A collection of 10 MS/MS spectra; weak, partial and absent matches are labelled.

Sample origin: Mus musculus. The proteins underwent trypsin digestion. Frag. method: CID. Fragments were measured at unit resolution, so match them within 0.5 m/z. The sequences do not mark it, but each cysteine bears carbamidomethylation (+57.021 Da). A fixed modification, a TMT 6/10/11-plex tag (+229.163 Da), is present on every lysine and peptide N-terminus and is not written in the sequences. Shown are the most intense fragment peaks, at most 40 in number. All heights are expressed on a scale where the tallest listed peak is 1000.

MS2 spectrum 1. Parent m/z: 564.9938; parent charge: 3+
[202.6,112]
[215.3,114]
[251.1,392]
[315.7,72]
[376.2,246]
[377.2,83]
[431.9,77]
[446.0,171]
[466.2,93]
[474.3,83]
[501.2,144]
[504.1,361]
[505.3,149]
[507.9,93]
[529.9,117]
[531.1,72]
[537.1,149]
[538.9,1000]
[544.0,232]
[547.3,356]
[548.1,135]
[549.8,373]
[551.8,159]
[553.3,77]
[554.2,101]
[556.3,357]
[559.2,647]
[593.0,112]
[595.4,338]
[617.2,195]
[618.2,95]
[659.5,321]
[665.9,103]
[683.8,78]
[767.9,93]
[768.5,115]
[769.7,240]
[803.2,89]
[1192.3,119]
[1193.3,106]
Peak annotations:
376.2	y1
504.1	y2
617.2	y3
803.2	y5
1192.3	y8
501.2	b2
251.1	b2++
315.7	b3++
446.0	b5++
474.3	b6++
538.9	b7++
595.4	b8++
659.5	b9++
559.2	parent-H2O+++
377.2	y1 13C
505.3	y2 13C
618.2	y3 13C
1193.3	y8 13C
Putative peptide: RN(+0.98)EFLGELQK [0.90]
Chemical formula: C70[13C]8H127N17[15N]2O22
Intensity explained: 58%
Bonds covered: 7 of 9
Measured neutral mass: 1691.960 Da

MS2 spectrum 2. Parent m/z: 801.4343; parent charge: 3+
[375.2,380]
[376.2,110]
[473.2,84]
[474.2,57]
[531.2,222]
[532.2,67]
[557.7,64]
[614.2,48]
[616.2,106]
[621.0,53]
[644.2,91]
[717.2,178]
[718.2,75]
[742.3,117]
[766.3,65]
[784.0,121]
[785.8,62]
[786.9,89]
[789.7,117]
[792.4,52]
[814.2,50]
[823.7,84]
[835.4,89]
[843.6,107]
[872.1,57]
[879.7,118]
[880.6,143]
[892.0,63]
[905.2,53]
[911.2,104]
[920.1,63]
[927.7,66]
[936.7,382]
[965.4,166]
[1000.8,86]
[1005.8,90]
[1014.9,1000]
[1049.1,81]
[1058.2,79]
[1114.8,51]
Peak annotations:
375.2	y3
531.2	y5
644.2	y6
843.6	y16++
616.2	b4
717.2	b5
823.7	b14++
879.7	b15++
936.7	b16++
965.4	b17++
1014.9	b18++
1058.2	b19++
742.3	y14-H2O++
1049.1	b19-H2O++
376.2	y3 13C
532.2	y5 13C
718.2	b5 13C
Putative peptide: EASVTPSNLW(+31.99)GGQGLLGVSIR [0.35]
Measured neutral mass: 2401.281 Da

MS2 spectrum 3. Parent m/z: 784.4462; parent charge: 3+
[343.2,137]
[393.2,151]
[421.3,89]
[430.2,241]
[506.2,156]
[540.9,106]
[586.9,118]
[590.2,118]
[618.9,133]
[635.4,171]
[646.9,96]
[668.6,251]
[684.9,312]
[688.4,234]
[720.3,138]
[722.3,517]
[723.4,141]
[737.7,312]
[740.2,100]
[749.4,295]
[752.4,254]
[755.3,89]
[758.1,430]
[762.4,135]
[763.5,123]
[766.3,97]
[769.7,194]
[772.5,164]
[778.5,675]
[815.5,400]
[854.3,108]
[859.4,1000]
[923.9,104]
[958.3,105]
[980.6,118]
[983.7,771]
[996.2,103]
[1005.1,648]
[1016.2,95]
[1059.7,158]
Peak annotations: nothing assigned
Putative peptide: no reliable match
Measured neutral mass: 2350.317 Da

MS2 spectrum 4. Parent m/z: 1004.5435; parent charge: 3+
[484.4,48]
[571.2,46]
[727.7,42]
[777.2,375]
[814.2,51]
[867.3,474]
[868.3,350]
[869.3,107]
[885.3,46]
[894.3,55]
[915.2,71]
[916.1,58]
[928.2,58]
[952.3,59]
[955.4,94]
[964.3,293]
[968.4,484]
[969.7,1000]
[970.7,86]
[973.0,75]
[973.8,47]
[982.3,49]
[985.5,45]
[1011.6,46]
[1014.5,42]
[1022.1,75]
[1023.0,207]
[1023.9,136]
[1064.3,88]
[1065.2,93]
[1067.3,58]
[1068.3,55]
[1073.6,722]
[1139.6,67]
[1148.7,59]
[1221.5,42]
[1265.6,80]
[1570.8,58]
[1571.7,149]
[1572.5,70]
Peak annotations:
571.2	y5
867.3	y8
968.4	y9
1067.3	y10
814.2	b6
915.2	b7
1570.8	b14
973.0	b18++
1023.0	b19++
777.2	b14-H2O++
964.3	b18-H2O++ or b18-NH3++
1064.3	b20-H2O++ or b20-NH3++
Putative peptide: AVQTANTPLSGTTVSESAVTPAQSPVLR [0.90]
Chemical formula: C126[13C]4H220N35[15N]O45
Intensity explained: 38%
Bonds covered: 7 of 27
Measured neutral mass: 3010.609 Da

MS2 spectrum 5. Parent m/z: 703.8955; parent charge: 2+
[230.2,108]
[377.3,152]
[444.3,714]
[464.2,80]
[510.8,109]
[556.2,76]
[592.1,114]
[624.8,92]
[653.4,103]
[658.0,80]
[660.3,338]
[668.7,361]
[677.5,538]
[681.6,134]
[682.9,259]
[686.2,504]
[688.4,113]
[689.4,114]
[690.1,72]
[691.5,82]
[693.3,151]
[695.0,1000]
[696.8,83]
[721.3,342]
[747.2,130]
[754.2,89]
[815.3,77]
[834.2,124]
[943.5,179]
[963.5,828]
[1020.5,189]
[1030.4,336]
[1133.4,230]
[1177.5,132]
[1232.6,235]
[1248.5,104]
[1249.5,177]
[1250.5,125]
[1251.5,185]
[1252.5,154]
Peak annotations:
444.3	y4
686.2	y6
815.3	y7
943.5	y9
1030.4	y10
377.3	b1
464.2	b2
592.1	b4
721.3	b5
834.2	b6
963.5	b7
1020.5	b8
1133.4	b9
1232.6	b10
556.2	y5-NH3
693.3	a5
695.0	parent-H2O++
Putative peptide: FSGAELEGLVR [0.99]
Chemical formula: C60[13C]4H104N15[15N]O19
Intensity explained: 59%
Bonds covered: 9 of 10
Measured neutral mass: 1405.776 Da

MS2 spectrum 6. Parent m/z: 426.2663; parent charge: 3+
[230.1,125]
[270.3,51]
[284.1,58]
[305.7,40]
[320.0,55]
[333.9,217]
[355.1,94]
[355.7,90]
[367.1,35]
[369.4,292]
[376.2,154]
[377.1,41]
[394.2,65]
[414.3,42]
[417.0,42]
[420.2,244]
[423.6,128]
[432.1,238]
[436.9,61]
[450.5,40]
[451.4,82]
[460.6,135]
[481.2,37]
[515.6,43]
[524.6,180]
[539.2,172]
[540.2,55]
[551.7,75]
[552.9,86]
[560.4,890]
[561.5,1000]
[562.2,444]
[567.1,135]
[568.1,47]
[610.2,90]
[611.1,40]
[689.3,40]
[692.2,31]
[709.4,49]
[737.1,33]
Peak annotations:
376.2	y1
539.2	y2
610.2	y3
305.7	y3++
709.4	y4
355.1	y4++
367.1	b1
567.1	b3
284.1	b3++
333.9	b4++
369.4	b5++
377.1	y1 13C
540.2	y2 13C
568.1	b3 13C
611.1	y3 13C
Putative peptide: HTVVAYK via the M+1 peak [0.95]
Chemical formula: C54[13C]8H100N12[15N]2O14
Intensity explained: 26%
Bonds covered: 5 of 6
Measured neutral mass: 1275.777 Da (M+1 peak)

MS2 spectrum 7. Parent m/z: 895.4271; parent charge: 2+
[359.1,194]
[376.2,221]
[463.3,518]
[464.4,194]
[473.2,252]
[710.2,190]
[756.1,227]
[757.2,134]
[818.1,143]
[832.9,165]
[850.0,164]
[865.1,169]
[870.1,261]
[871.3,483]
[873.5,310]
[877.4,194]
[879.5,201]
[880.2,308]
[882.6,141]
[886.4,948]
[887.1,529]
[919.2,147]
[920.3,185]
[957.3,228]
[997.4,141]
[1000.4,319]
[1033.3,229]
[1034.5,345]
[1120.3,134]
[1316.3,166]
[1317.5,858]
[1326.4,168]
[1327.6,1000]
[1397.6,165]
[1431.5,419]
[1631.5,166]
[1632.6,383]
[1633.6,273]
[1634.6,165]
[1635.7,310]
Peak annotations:
376.2	y1
710.2	y4
1033.3	y6
359.1	b1
473.2	b2
756.1	b4
919.2	b5
757.2	b4 13C
Putative peptide: ENPWYCSSCK via the M+1 peak [0.98]
Chemical formula: C72[13C]8H119N17[15N]2O23S2
Intensity explained: 14%
Bonds covered: 6 of 9
Measured neutral mass: 1788.840 Da (M+1 peak)

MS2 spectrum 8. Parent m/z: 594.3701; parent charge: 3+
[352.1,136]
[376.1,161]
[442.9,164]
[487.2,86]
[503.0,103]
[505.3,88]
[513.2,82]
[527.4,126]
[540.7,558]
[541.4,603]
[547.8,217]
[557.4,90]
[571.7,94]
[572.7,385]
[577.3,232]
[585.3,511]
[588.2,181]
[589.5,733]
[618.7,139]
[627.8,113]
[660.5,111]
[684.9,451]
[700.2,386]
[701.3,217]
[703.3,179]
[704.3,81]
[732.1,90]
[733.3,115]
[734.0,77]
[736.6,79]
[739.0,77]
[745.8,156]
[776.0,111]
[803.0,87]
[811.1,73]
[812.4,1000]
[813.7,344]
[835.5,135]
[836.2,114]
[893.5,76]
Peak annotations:
376.1	y1
733.3	y2
540.7	y5++
585.3	b3
700.2	b4
703.3	b8++
588.2	parent-H2O+++
701.3	b4 13C
Putative peptide: NQIDLSFKK via the M+1 peak [0.95]
Chemical formula: C73[13C]12H141N16[15N]3O21
Intensity explained: 26%
Bonds covered: 4 of 8
Measured neutral mass: 1780.088 Da (M+1 peak)

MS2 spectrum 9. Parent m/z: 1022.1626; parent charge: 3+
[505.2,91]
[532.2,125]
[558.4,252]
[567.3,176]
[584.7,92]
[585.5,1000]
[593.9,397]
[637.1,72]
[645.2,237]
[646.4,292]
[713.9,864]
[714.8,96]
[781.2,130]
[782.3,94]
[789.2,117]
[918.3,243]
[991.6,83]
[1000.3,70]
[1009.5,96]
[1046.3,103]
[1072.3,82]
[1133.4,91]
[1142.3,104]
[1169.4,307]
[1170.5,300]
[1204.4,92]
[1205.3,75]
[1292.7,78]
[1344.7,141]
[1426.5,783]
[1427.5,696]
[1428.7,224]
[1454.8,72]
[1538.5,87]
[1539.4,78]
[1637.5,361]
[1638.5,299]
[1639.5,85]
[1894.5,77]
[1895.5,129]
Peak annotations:
505.2	y2
781.2	y4
918.3	y5
1072.3	y7
1169.4	y8
1426.5	y10
713.9	y10++
1009.5	y16++
532.2	b3
645.2	b4
789.2	b6
1046.3	b8
1133.4	b9
567.3	b9++
1204.4	b10
646.4	b11++
1538.5	b13
1637.5	b14
1894.5	b16
1142.3	b20++
1344.7	b23++
1000.3	y16-H2O++
585.5	y8++ or y13-H2O+++
1205.3	b10 13C
1427.5	y10 13C
1539.4	b13 13C
1638.5	b14 13C
Putative peptide: ACALGSEQSASSCVPCPPGHYIEK via the M+1 peak [0.99]
Chemical formula: C124[13C]8H209N33[15N]2O42S3
Intensity explained: 78%
Bonds covered: 15 of 23
Measured neutral mass: 3063.466 Da (M+1 peak)

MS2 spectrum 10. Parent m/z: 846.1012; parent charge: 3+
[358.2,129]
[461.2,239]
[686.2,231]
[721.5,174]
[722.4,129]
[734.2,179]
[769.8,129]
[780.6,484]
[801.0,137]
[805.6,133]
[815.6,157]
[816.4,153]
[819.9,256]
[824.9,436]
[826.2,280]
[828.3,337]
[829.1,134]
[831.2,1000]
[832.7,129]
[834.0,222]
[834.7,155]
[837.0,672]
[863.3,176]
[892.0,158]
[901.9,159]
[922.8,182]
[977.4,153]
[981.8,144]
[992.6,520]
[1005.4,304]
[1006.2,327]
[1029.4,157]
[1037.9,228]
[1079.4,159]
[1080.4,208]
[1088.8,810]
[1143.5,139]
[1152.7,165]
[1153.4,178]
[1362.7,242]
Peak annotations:
461.2	y4
734.2	y6
863.3	y7
358.2	b1
1029.4	b6
780.6	b11++
837.0	b12++
901.9	b13++
981.8	b14++
1037.9	b15++
1088.8	b16++
1152.7	b17++
1079.4	b16-H2O++
1143.5	b17-H2O++
Putative peptide: QPWFQLSNTEVIECITQGR via the M+1 peak [0.90]
Chemical formula: C109[13C]4H176N29[15N]O34S
Intensity explained: 37%
Bonds covered: 9 of 18
Measured neutral mass: 2535.282 Da (M+1 peak)